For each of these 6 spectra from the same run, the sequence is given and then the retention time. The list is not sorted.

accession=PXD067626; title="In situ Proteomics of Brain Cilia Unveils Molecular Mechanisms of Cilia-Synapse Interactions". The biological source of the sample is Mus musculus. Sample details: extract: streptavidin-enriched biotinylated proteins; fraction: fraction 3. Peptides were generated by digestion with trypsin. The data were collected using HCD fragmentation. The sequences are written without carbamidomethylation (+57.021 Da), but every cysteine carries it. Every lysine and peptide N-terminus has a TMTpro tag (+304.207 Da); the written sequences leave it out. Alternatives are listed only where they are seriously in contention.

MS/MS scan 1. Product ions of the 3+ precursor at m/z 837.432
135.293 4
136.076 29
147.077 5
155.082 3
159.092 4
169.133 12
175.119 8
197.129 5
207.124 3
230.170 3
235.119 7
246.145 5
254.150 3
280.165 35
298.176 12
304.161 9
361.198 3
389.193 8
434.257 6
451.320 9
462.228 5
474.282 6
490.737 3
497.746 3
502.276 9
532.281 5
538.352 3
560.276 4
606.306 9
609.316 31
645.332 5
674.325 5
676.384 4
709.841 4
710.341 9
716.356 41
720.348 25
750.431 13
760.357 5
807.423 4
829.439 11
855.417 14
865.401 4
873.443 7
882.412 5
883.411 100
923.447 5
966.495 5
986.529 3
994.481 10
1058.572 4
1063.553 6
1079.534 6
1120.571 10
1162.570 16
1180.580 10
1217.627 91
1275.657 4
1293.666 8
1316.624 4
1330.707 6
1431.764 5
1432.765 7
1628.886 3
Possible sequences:
  EGDGGYPVTIPGPHLPVSEER - 99%
Ion assignments:
  883.411 b6
  1217.627 y11
  716.356 y6
  280.165 int(PVT-H2O)
  609.316 y11++
  136.076 Y immonium
  720.348 b5
  1162.570 b9-H2O
  855.417 a6
  298.176 int(PVT)
  169.133 int(PV-CO)
  829.439 y7
  1180.580 b9
  1120.571 y10
  502.276 int(PGPHL)
  606.306 b3
  304.161 y2
  389.193 int(PGPH)
  1293.666 b10
  175.119 y1
  235.119 int(PH)
  1432.765 y13 iso1
  1079.534 b8
  434.257 b1
  1330.707 y12
  1063.553 y9
  532.281 y9++
  197.129 int(PV)
  1431.764 y13
  966.495 y8
  865.401 b6-H2O
  1275.657 b10-H2O
  207.124 int(PH-CO)
  155.082 int(PG)
Eluted at 68.9 min

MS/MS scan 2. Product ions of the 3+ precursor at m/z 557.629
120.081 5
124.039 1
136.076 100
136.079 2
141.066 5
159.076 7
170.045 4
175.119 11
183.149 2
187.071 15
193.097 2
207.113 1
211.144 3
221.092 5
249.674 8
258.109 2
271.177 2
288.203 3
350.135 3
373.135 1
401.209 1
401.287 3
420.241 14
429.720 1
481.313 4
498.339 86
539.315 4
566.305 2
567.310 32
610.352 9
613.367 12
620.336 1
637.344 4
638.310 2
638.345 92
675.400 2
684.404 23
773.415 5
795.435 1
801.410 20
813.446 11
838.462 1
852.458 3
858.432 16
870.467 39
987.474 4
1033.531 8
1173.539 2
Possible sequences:
  DFAYGEADPLIR - 99%
Ion assignments:
  136.076 Y immonium
  638.345 b3
  498.339 y4
  870.467 y8
  567.310 b2
  684.404 y6
  801.410 b4
  858.432 b5
  187.071 int(GE)
  420.241 b1
  613.367 y5
  175.119 y1
  813.446 y7
  610.352 a3
  1033.531 y9
  249.674 y4++
  159.076 int(GE-CO)
  120.081 F immonium
  221.092 int(YG)
  773.415 a4
  987.474 b6
  539.315 a2
  481.313 y4-NH3
  350.135 int(YGE)
  288.203 y2
  401.287 y3
  211.144 int(PL)
  852.458 y8-H2O
  183.149 int(PL-CO)
  258.109 int(GEA)
  1173.539 b8
  271.177 y2-NH3
  193.097 int(YG-CO)
  373.135 int(GEAD)
  795.435 y7-H2O
  620.336 b3-H2O
Eluted at 68.4 min

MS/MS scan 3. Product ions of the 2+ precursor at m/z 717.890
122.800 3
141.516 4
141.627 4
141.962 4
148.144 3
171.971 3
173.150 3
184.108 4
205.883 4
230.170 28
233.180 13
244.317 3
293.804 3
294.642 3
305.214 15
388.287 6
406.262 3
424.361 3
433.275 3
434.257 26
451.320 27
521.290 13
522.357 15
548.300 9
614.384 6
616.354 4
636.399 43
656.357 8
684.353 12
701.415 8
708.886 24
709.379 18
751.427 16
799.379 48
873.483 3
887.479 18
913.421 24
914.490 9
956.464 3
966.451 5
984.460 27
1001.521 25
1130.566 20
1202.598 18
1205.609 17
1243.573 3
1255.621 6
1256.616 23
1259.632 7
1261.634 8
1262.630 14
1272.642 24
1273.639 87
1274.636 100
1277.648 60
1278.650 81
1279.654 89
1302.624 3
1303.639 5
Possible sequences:
  ESYDNAK - 99%
Ion assignments:
  799.379 b4
  636.399 y3
  984.460 b6
  451.320 y1
  434.257 b1
  1001.521 y6
  913.421 b5
  708.886 precursor-H2O++
  709.379 precursor-NH3++
  751.427 y4
  305.214 tag ion
  522.357 y2
  521.290 b2
  684.353 b3
  914.490 y5
  656.357 a3
  966.451 b6-H2O
  956.464 a6
  406.262 a1
Eluted at 19.0 min

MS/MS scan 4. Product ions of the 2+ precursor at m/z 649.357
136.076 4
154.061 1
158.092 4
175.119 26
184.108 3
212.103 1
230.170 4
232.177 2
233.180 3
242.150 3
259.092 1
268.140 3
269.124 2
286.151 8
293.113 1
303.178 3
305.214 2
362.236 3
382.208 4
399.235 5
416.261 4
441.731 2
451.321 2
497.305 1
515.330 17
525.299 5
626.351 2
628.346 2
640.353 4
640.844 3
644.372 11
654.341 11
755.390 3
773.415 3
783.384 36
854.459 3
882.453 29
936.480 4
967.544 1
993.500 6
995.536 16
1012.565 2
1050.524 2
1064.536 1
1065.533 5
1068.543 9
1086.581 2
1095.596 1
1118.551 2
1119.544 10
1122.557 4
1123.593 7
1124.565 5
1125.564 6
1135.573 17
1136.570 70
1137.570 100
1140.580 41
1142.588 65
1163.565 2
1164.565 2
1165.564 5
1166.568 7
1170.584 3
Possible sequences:
  GYEEVLQR - 99%
Ion assignments:
  783.384 b4
  882.453 b5
  175.119 y1
  515.330 y4
  995.536 b6
  644.372 y5
  654.341 b3
  286.151 y2-NH3
  1123.593 b7
  525.299 b2
  399.235 y3-NH3
  936.480 y7
  136.076 Y immonium
  416.261 y3
  158.092 y1-NH3
  640.353 precursor-H2O++
  362.236 b1
  854.459 a5
  755.390 a4
  773.415 y6
  640.844 precursor-NH3++
  303.178 y2
  626.351 a3
  305.214 tag ion
  967.544 a6
  497.305 a2
  1095.596 a7
Eluted at 36.7 min

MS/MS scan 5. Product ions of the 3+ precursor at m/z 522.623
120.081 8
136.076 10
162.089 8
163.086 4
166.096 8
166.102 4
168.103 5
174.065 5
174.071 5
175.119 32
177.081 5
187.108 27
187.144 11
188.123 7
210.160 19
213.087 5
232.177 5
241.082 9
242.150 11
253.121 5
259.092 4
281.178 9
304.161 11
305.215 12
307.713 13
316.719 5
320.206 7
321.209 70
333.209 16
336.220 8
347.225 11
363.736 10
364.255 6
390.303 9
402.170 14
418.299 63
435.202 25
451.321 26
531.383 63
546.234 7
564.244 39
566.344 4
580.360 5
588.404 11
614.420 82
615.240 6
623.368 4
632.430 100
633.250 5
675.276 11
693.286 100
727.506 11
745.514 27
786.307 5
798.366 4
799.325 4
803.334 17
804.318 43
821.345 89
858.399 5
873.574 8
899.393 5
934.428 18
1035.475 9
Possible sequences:
  IITLQEEMER - 99%
Ion assignments:
  693.286 y5
  632.430 b3
  821.345 y6
  614.420 b3-H2O
  531.383 b2
  418.299 b1
  804.318 y6-NH3
  564.244 y4
  175.119 y1
  745.514 b4
  435.202 y3
  934.428 y7
  803.334 y6-H2O
  402.170 y6-H2O++
  305.215 tag ion
  304.161 y2
  242.150 int(LQ)
  727.506 b4-H2O
  675.276 y5-H2O
  390.303 a1
  1035.475 y8
  241.082 int(EE-H2O)
  873.574 b5
  546.234 y4-H2O
  259.092 int(EE)
Eluted at 70.3 min

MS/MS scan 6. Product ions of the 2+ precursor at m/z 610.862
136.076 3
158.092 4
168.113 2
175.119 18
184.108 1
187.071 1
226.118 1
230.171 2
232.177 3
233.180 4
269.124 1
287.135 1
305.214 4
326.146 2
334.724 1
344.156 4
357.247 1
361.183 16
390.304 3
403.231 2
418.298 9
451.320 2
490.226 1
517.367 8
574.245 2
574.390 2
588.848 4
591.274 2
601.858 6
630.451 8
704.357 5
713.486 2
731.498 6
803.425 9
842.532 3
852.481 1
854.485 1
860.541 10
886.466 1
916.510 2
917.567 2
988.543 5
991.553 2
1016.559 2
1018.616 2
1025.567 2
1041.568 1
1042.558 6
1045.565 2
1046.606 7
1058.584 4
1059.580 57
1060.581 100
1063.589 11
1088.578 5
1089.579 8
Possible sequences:
  LVLTEGER - 99%
Ion assignments:
  175.119 y1
  361.183 y3
  860.541 b5
  803.425 y7
  418.298 b1
  517.367 b2
  630.451 b3
  1046.606 b7
  601.858 precursor-H2O++
  731.498 b4
  704.357 y6
  158.092 y1-NH3
  344.156 y3-NH3
  305.214 tag ion
  390.304 a1
  842.532 b5-H2O
  713.486 b4-H2O
  917.567 b6
  1018.616 a7
  574.245 y5-NH3
  591.274 y5
  287.135 y2-NH3
  490.226 y4
Eluted at 43.4 min